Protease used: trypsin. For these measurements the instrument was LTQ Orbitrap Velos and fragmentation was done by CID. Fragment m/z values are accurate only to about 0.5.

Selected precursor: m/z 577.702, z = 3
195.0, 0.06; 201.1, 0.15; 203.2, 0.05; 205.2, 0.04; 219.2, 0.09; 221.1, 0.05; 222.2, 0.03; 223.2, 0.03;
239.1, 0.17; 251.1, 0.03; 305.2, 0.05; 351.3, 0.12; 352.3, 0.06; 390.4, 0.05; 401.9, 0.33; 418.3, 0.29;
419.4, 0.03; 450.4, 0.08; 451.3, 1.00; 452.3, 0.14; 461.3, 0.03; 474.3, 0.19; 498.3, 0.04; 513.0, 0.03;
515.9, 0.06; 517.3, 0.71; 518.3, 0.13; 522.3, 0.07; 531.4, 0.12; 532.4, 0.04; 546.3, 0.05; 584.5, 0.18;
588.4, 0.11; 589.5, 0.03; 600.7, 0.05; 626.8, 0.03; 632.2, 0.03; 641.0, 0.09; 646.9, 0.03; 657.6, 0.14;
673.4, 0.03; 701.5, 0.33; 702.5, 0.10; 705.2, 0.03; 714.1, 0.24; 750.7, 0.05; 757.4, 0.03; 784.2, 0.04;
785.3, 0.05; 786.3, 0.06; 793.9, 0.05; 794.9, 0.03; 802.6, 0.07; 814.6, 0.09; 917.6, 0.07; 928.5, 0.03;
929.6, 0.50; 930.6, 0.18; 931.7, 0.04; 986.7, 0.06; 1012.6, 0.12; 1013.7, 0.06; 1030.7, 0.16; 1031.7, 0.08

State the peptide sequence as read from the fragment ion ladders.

Precursor m/z = 577.702, charge = 3+, neutral mass = 1730.084 Da.

y-ion series, C-terminus onward, starting at 19.018 (water plus a proton):
y1 451.3: +432.3 = K(+304.21)
y? 802.6: +351.3 = a gap (residues unknown)
y? 917.6: +115.0 = D
Difference between MH+ and the last y ion: 813.5 = a gap (residues unknown)

b series, reading in from the N-terminus, initial value a proton (1.007):
b1 418.3: +417.3 = L/I with the terminal +304.21
b2 531.4: +113.1 = L/I
b3 588.4: +57.0 = G
b5 814.6: +226.2 = a gap, perhaps E + P, or L/I + L/I
b6 929.6: +115.0 = D

These singly charged ions give only part of the sequence: [iTRAQ8plex]-LLG{226.2}D{351.3}K[iTRAQ8plex]. L stands for leucine or isoleucine, which have the same mass.

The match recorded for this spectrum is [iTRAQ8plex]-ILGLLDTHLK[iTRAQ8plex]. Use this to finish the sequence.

226.2: LL, 226.168 by calculation
351.3: THL, 351.191 by calculation
Total: 1730.092 Da calculated, 1730.084 Da from the precursor.

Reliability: 99%
Identified fragments: 451.3 is y1; 802.6 is y4; 401.9 is y4^2; 917.6 is y5; 657.6 is y9^2; 418.3 is b1; 531.4 is b2; 588.4 is b3; 814.6 is b5; 929.6 is b6; 584.5 is b8^2; 641.0 is b9^2; 390.4 is a1; 351.3 is y3^2 or b4^2; 701.5 is y3 or b4; 1012.6 is b7-18 or y6-18; 1030.7 is y6 or b7; 419.4 is b1+i; 452.3 is y1+i; 532.4 is b2+i; 589.5 is b3+i; 930.6 is b6+i